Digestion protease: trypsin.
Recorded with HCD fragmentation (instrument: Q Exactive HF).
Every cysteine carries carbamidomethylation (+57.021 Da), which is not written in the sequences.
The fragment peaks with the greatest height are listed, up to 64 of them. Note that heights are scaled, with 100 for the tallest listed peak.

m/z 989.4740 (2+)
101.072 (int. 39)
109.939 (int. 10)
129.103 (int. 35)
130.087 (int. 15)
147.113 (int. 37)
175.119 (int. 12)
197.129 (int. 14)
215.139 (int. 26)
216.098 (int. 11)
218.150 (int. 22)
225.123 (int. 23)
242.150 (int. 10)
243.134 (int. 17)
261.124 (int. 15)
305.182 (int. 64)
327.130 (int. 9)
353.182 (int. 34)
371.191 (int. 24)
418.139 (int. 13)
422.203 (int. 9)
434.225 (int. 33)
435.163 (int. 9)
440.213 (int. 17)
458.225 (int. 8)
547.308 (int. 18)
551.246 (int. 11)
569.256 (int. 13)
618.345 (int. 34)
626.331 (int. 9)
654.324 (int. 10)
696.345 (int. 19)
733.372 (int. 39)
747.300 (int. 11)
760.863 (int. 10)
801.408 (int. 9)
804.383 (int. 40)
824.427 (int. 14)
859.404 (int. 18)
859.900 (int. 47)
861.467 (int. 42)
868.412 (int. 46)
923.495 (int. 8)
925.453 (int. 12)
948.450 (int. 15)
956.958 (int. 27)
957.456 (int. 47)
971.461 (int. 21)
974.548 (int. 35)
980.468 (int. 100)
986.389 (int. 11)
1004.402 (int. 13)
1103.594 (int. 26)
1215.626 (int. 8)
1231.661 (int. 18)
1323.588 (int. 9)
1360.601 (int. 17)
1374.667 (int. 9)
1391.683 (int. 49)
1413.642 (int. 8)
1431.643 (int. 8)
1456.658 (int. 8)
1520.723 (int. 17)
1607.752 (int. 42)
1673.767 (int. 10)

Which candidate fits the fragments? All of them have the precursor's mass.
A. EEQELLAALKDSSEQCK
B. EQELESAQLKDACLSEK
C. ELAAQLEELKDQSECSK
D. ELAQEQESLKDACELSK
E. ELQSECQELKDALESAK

Pick E, ELQSECQELKDALESAK. Matching the b and y ions to the spectrum gives 1 for A, 1 for B, 3 for C, 3 for D and 26 for E.

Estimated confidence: 99%
Peak labels: y1 +K = 147.113 | y2 +A = 218.150 | y3 +S = 305.182 | y4 +E = 434.225 | y5 +L = 547.308 | y6 +A = 618.345 | y7 +D = 733.372 | y8 +K = 861.467 | y9 +L = 974.548 | y10 +E = 1103.594 | y11 +Q = 1231.661 | y12 +C = 1391.683 | y12^2 = 696.345 | y13 +E = 1520.723 | y13^2 = 760.863 | y14 +S = 1607.752 | y14^2 = 804.383 | y15^2 +Q = 868.412 | b2 +EL = 243.134 | b3 +Q = 371.191 | b4 +S = 458.225 | b6 +EC = 747.300 | b8 +QE = 1004.402 | b11 +LKD = 1360.601 | b12 +A = 1431.643 | b14 +LE = 1673.767 | y1-H2O = 129.103 | y1-NH3 = 130.087 | y12-NH3 = 1374.667 | y15-H2O^2 = 859.404 | y15-NH3^2 = 859.900 | b2-H2O = 225.123 | b3-H2O = 353.182 | b4-H2O = 440.213 | b5-H2O = 569.256 | b8-H2O = 986.389 | b12-H2O = 1413.642 | a2 = 215.139 | parent-H2O^2 = 980.468 | QS internal = 216.098 | LQ internal = 242.150 | ECQ internal = 418.139 | imm(Q) = 101.072